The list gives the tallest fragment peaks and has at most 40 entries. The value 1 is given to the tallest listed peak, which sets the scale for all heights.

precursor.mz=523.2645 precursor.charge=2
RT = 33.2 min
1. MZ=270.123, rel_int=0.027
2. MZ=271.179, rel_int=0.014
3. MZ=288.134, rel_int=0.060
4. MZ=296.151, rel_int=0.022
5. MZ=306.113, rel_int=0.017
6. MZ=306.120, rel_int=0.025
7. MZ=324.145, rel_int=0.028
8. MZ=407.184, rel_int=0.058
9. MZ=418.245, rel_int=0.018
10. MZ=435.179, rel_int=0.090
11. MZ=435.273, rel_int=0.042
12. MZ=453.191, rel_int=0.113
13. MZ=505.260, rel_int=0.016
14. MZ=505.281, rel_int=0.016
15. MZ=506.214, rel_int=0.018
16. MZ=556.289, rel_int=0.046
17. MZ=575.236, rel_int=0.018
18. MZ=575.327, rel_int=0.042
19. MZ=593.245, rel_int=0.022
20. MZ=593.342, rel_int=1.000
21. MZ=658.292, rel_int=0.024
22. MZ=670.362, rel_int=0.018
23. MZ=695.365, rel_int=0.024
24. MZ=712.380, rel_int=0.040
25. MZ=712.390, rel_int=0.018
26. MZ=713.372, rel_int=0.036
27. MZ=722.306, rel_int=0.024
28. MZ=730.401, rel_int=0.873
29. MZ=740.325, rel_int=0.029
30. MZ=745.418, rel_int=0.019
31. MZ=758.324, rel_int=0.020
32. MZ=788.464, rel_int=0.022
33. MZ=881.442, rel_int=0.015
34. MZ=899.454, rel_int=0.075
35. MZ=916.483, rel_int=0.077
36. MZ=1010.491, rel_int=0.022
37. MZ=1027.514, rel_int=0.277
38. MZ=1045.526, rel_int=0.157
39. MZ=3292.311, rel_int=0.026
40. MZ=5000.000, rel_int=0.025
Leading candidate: EWHTGFIR
Confidence in the match: 99%
Competing matches: nothing close
Modifications: none
Precursor error: +0.3 ppm
Explained intensity: 77%
Measured neutral mass: 1044.514 Da
Order not fixed by the main ion series: T4-G5, I7-R8
Labelled peaks: {"y3": 435.273, "y5": 593.342, "y6": 730.401, "y7": 916.483, "b3": 453.191, "b6": 758.324, "y2-NH3": 271.179, "y3-NH3": 418.245, "y5-H2O": 575.327, "y6-H2O": 712.390, "y6-NH3": 713.372, "y7-NH3": 899.454, "b3-H2O": 435.179, "b5-H2O": 593.245, "a2": 288.134, "precursor": 1045.526, "int WH-CO": 296.151, "int WH": 324.145}

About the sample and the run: Species of origin: Adineta vaga. Sample details: material: whole animal soluble protein extract. The sample was digested using trypsin. Instrument: timsTOF Pro.